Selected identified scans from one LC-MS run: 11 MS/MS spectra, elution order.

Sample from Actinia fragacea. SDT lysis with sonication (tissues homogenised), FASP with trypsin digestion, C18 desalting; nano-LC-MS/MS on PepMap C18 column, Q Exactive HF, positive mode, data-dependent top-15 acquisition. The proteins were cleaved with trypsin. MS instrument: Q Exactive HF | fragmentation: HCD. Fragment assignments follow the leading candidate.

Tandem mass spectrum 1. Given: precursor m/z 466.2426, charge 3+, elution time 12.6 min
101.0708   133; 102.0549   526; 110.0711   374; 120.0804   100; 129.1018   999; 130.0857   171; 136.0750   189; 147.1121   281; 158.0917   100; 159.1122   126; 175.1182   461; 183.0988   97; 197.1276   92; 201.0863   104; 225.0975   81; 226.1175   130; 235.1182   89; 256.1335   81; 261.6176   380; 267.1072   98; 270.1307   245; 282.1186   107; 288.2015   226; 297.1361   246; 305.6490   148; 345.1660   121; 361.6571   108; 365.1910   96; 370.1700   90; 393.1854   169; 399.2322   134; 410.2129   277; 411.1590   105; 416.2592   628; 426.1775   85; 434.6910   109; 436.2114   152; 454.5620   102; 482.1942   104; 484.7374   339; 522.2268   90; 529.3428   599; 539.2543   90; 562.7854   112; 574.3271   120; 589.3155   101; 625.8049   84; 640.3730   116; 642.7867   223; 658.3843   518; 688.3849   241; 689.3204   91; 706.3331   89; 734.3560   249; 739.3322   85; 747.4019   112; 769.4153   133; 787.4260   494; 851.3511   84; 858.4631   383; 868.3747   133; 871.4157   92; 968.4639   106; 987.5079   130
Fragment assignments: 175.12 y1; 288.20 y2; 416.26 y3; 529.34 y4; 658.38 y5; 787.43 y6; 858.46 y7; 987.51 y8; 562.79 y9²⁺; 410.21 b4; 539.25 b5; 270.13 b5²⁺; 305.65 b6²⁺; 739.33 b7; 370.17 b7²⁺; 868.37 b8; 434.69 b8²⁺; 158.09 y1-NH3; 399.23 y3-NH3; 640.37 y5-H2O; 769.42 y6-H2O; 625.80 y11-H2O²⁺; 393.19 b4-NH3; 522.23 b5-NH3; 261.62 b5-NH3²⁺; 297.14 b6-NH3²⁺; 361.66 b7-NH3²⁺; 851.35 b8-NH3; 426.18 b8-NH3²⁺; 201.09 int. EA; 225.10 int. SH; 267.11 int. HE; 282.12 int. GSH; 411.16 int. GSHE; 101.07 imm. Q; 102.05 imm. E; 110.07 imm. H
Best match: KGSHEAEEIQIR (0.99)
Modified residues: none; Intensity explained: 63%; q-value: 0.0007; Protein match: Trifunctional enzyme subunit alpha, mitochondrial (LOC116304116, A0A6P8ITU5); Position in protein: 672-683

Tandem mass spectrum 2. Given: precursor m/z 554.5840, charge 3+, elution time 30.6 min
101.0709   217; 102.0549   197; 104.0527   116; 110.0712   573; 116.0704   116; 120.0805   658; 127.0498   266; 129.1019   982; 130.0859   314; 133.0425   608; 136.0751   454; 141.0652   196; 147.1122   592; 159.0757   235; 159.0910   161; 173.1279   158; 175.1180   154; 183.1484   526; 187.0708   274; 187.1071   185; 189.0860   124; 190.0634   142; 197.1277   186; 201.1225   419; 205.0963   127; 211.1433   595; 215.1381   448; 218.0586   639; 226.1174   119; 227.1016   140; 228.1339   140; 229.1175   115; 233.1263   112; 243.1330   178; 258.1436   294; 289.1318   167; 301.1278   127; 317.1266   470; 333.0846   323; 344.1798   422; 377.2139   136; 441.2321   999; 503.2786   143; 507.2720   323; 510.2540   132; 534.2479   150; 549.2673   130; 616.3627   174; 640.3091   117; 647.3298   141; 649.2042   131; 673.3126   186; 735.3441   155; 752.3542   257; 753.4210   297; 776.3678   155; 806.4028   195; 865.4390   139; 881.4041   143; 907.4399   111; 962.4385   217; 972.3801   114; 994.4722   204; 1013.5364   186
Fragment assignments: 147.11 y1; 503.28 y4; 616.36 y5; 753.42 y6; 377.21 y6²⁺; 1013.54 y8; 507.27 y8²⁺; 673.31 y11²⁺; 218.06 b2; 317.13 b3; 649.20 b6; 129.10 y1-H2O; 130.09 y1-NH3; 258.14 y2-NH3; 133.04 a1; 190.06 a2; 289.13 a3; 333.08 int. C(cam)GD; 640.31 int. PYHLE; 101.07 imm. Q; 102.05 imm. E; 110.07 imm. H; 136.08 imm. Y
Best match: C(cam)GVC(cam)GDPYHLEVQK (0.99)
Modified residues: carbamidomethylation on C1 and carbamidomethylation on C4; Intensity explained: 45%; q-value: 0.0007; Protein match: Uncharacterized protein LOC116290838 (LOC116290838, A0A6P8HMD9); Position in protein: 367-380

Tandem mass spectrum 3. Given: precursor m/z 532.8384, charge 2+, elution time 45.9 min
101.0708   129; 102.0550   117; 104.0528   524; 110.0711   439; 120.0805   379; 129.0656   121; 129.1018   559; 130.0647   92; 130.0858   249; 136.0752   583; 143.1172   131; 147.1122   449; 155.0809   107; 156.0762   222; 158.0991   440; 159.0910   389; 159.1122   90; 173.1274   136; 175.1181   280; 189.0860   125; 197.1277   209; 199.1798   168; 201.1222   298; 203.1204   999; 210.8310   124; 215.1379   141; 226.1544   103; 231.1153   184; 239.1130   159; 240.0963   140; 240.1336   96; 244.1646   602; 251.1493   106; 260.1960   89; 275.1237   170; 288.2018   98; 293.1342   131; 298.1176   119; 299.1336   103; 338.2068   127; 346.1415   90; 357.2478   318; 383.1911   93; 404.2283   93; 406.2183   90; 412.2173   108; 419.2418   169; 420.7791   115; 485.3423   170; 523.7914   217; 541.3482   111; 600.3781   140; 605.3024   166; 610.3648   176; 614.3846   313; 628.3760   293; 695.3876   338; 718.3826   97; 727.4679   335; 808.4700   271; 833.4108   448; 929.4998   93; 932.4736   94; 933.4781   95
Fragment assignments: 147.11 y1; 260.20 y2; 357.25 y3; 485.34 y4; 614.38 y5; 727.47 y6; 420.78 y7²⁺; 338.21 b3; 129.10 y1-H2O; 130.09 y1-NH3; 197.13 a2; 101.07 imm. Q; 102.06 imm. E
Best match: (pyro)-QILLEKPIK (0.99)
Modified residues: cyclisation to pyroglutamate on the N-terminus; Intensity explained: 22%; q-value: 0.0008; Protein match: Ras GTPase-activating protein-binding protein 1-like (LOC116297612, A0A6P8I1S4); Position in protein: 410-418

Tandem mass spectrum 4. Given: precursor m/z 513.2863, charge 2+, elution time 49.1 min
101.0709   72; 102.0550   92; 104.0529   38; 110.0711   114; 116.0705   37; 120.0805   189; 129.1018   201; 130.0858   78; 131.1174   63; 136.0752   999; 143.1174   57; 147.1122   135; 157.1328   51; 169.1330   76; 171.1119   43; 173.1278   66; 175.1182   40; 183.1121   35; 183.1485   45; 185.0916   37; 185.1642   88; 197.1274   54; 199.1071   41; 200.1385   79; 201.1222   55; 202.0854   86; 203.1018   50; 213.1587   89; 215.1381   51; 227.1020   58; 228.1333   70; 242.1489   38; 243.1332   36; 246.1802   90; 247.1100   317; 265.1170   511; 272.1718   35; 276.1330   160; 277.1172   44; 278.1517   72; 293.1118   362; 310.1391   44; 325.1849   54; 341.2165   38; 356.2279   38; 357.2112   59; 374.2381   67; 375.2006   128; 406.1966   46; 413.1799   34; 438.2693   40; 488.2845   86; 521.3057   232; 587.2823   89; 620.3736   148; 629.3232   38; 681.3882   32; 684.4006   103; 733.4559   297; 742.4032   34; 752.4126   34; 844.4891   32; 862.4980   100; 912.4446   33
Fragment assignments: 147.11 y1; 246.18 y2; 374.24 y3; 521.31 y4; 620.37 y5; 733.46 y6; 862.50 y7; 293.11 b2; 406.20 b3; 129.10 y1-H2O; 130.09 y1-NH3; 356.23 y3-H2O; 357.21 y3-NH3; 844.49 y7-H2O; 265.12 a2; 185.16 int. LV-CO; 200.14 int. QV-CO; 213.16 int. LV; 215.14 int. EL-CO; 228.13 int. QV; 243.13 int. EL; 276.13 int. FQ; 375.20 int. VFQ; 488.28 int. LVFQ; 101.07 imm. Q; 102.06 imm. E; 120.08 imm. F; 136.08 imm. Y
Best match: YELVFQVK (0.99)
Modified residues: none; Intensity explained: 68%; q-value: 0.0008; Protein match: Alpha-mannosidase (LOC116289045, A0A6P8HGV7); Position in protein: 546-553

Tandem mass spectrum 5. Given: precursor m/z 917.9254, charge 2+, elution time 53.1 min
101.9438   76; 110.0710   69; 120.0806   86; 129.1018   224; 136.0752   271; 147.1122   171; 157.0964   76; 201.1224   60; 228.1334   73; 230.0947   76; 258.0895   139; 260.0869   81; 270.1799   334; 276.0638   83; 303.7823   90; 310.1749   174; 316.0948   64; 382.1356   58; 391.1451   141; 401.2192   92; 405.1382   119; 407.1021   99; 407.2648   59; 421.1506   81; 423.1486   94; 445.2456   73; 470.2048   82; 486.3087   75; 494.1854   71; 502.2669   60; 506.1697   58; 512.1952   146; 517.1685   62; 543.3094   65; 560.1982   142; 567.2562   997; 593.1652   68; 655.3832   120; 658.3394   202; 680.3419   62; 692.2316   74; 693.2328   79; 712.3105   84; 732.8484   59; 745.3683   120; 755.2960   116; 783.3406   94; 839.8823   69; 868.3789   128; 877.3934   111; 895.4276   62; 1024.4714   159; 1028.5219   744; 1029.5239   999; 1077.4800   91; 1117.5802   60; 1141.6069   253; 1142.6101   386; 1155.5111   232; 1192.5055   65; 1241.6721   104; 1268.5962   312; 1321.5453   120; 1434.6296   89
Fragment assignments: 147.11 y1; 310.17 y2; 470.20 y3; 567.26 y4; 680.34 y5; 1077.48 y8; 1192.51 y9; 1321.55 y10; 1434.63 y11; 783.34 y12²⁺; 839.88 y13²⁺; 157.10 b2; 270.18 b3; 401.22 b4; 895.43 b8; 1024.47 b9; 1155.51 b10; 1268.60 b11; 129.10 a2; 382.14 int. EDH; 421.15 int. PC(cam)Y; 110.07 imm. H; 136.08 imm. Y
Best match: GVLMLEDHEMIPC(cam)YK (0.99)
Modified residues: carbamidomethylation on C13; Intensity explained: 41%; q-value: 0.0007; Protein match: dihydropyrimidinase (LOC116307765, A0A6P8JAU8); Position in protein: 166-180

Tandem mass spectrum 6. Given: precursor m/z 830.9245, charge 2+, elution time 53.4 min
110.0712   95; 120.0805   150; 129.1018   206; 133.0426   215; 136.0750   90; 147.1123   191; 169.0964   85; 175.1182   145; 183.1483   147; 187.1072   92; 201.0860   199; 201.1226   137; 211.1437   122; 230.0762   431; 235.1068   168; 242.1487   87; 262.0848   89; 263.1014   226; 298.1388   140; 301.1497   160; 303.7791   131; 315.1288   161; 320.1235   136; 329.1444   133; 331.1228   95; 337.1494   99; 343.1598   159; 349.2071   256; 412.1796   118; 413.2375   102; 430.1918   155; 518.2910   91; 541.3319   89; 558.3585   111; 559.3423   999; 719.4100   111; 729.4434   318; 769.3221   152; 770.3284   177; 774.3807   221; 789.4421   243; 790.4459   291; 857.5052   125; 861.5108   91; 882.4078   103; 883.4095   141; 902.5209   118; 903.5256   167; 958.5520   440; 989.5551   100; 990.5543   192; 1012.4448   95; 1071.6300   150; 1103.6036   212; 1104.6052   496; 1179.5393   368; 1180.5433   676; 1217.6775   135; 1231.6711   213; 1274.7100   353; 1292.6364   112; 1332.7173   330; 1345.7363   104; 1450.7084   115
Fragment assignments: 147.11 y1; 558.36 y5; 861.51 y8; 1292.64 y12; 1450.71 y14; 774.38 y15²⁺; 211.14 b2; 129.10 y1-H2O; 541.33 y5-NH3; 183.15 a2; 120.08 imm. F
Best match: LPSASNDDGFVGIQIK (0.90)
Modified residues: none; Intensity explained: 13%; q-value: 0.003; Protein match: 54 kDa nucleoporin (LOC116304998, A0A6P8IUE5); Position in protein: 194-209

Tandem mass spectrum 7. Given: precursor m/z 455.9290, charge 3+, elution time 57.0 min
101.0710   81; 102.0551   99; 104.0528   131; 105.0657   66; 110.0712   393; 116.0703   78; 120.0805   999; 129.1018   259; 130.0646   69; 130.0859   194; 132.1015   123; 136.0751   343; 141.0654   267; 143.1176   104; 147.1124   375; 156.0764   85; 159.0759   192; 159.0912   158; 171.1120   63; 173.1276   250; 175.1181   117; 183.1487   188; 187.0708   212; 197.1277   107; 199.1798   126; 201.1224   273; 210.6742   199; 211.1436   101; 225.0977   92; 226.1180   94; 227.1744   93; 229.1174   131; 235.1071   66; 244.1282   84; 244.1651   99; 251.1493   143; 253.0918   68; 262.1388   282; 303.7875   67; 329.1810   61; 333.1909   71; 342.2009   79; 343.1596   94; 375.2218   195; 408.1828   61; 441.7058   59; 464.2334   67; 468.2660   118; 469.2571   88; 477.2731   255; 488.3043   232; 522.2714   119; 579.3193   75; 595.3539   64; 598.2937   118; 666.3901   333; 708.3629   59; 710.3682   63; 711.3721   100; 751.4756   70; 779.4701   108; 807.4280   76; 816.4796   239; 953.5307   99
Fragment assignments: 147.11 y1; 262.14 y2; 375.22 y3; 488.30 y4; 816.48 y8; 953.53 y9; 477.27 y9²⁺; 187.07 b2; 708.36 b7; 129.10 y1-H2O; 130.09 y1-NH3; 244.13 y2-H2O; 468.27 y9-H2O²⁺; 159.08 a2; 329.18 int. SAAV; 342.20 int. DLI; 110.07 imm. H
Best match: ADLIHSAAVLLDK (0.99)
Modified residues: none; Intensity explained: 34%; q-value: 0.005; Protein match: U5 small nuclear ribonucleoprotein 200 kDa helicase (LOC116302199, A0A6P8IKU8); Position in protein: 946-958

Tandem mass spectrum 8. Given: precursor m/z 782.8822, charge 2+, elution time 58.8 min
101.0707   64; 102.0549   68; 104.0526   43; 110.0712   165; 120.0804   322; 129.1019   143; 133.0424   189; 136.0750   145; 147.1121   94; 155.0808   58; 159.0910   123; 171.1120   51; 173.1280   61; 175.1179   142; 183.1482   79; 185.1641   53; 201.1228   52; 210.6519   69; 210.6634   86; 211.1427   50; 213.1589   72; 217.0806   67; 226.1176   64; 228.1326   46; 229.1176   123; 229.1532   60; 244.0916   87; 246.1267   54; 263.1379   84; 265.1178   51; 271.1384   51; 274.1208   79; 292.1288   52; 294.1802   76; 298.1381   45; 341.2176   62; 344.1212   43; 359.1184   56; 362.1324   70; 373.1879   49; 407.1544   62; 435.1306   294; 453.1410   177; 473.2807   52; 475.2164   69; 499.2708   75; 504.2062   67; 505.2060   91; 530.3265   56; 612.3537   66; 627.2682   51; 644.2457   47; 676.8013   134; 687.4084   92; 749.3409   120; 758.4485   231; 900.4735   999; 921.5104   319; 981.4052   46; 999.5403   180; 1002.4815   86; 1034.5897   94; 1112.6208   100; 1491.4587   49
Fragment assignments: 175.12 y1; 473.28 y4; 687.41 y6; 758.45 y7; 921.51 y8; 1034.59 y9; 644.25 b6; 101.07 imm. Q; 102.05 imm. E; 136.08 imm. Y
Best match: GDDENLYATIQGLR (0.90)
Modified residues: none; Intensity explained: 18%; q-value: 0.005; Protein match: Phosphoinositide phospholipase C (LOC116296605, A0A6P8HYY3); Position in protein: 1207-1220

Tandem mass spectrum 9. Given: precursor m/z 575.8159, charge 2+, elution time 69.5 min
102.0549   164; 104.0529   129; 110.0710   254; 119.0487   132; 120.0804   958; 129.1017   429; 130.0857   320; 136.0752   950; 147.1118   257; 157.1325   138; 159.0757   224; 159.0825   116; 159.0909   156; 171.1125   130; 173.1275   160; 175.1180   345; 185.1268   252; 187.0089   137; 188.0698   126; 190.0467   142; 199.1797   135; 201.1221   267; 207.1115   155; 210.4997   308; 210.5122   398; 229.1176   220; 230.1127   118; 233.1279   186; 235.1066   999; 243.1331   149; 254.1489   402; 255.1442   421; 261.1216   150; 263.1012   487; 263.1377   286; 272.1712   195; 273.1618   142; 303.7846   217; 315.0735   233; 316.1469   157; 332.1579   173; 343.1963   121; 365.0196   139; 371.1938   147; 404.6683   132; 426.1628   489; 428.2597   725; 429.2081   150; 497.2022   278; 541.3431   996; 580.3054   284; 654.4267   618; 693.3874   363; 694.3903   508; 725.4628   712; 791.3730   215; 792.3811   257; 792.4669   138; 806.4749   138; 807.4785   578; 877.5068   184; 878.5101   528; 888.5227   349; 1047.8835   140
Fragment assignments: 175.12 y1; 272.17 y2; 428.26 y4; 541.34 y5; 654.43 y6; 725.46 y7; 888.52 y8; 263.10 b2; 426.16 b3; 497.20 b4; 255.14 y2-NH3; 235.11 a2; 157.13 int. AI-CO; 171.11 int. LG; 185.13 int. AI; 254.15 int. GVP; 120.08 imm. F; 136.08 imm. Y
Best match: DFYAILGVPR (0.99)
Modified residues: none; Intensity explained: 48%; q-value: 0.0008; Protein match: DnaJ homolog subfamily B member 11-like (LOC116302003, A0A6P8IKS8); Position in protein: 25-34

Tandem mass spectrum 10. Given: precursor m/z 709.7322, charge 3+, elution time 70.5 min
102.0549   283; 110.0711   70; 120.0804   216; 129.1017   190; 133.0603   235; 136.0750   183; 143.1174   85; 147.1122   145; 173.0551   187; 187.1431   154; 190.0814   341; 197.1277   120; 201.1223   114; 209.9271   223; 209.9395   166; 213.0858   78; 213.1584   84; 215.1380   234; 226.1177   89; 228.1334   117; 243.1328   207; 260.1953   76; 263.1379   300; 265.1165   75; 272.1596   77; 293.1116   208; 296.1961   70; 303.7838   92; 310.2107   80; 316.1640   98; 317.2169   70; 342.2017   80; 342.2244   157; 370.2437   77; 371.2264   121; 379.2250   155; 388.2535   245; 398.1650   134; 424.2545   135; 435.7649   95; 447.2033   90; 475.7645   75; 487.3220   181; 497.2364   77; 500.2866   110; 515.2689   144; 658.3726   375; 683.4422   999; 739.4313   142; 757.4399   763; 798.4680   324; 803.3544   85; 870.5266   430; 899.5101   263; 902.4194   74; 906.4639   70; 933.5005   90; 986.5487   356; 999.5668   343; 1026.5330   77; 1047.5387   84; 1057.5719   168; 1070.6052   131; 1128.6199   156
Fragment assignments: 147.11 y1; 260.20 y2; 388.25 y3; 487.32 y4; 683.44 y6; 342.22 y6²⁺; 798.47 y7; 899.51 y8; 986.55 y9; 1128.62 y11; 658.37 b6; 757.44 b7; 379.23 b7²⁺; 870.53 b8; 435.76 b8²⁺; 999.57 b9; 500.29 b9²⁺; 1070.61 b10; 129.10 y1-H2O; 370.24 y3-H2O; 371.23 y3-NH3; 226.12 b2-H2O; 739.43 b7-H2O; 187.14 int. TI-CO; 197.13 int. PV; 201.12 int. LS; 213.09 int. DP; 213.16 int. IV; 215.14 int. TI; 228.13 int. VQ; 243.13 int. LE; 296.20 int. PVV; 342.20 int. VLE; 424.25 int. PVVQ; 102.05 imm. E
Best match: KDLSTIVLEAASTDPVVQLK (0.99)
Modified residues: none; Intensity explained: 66%; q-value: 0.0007; Protein match: Importin subunit alpha (LOC116286811, A0A6P8H922); Position in protein: 64-83

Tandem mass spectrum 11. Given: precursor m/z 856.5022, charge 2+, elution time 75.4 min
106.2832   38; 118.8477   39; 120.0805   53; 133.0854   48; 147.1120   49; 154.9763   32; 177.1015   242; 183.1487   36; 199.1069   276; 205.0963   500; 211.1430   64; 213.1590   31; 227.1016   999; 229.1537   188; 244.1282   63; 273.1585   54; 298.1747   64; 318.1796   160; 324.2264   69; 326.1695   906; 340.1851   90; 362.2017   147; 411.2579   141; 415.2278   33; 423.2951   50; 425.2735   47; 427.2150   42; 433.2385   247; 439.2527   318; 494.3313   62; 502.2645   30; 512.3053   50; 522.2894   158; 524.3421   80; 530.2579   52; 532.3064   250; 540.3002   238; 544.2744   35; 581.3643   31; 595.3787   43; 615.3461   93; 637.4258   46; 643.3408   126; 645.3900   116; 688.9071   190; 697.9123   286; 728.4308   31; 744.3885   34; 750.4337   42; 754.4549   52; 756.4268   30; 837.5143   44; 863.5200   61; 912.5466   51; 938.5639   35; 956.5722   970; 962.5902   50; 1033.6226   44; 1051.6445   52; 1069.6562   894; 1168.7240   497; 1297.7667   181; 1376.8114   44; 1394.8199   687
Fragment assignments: 147.11 y1; 362.20 y3; 433.24 y4; 532.31 y5; 645.39 y6; 956.57 y9; 1069.66 y10; 1168.72 y11; 1297.77 y12; 1394.82 y13; 697.91 y13²⁺; 754.45 y14²⁺; 205.10 b2; 318.18 b3; 415.23 b4; 544.27 b5; 643.34 b6; 756.43 b7; 837.51 y8-H2O; 938.56 y9-H2O; 1051.64 y10-H2O; 1376.81 y13-H2O; 688.91 y13-H2O²⁺; 177.10 a2; 615.35 a6; 728.43 a7; 183.15 int. LP-CO; 199.11 int. TP; 211.14 int. LP; 213.16 int. VL; 227.10 int. PE; 324.23 int. PLI; 326.17 int. PEV; 340.19 int. LPE; 411.26 int. VLTP; 423.30 int. PLIV; 425.27 int. LTPL; 439.25 int. LPEV; 494.33 int. PLIVA; 540.30 int. PEVLT; 581.36 int. PLIVAS; 120.08 imm. F
Best match: GFLPEVLTPLIVASQK (0.99)
Modified residues: none; Intensity explained: 88%; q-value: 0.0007; Protein match: Electron transfer flavoprotein subunit alpha (LOC116297087, A0A6P8HXJ6); Position in protein: 94-109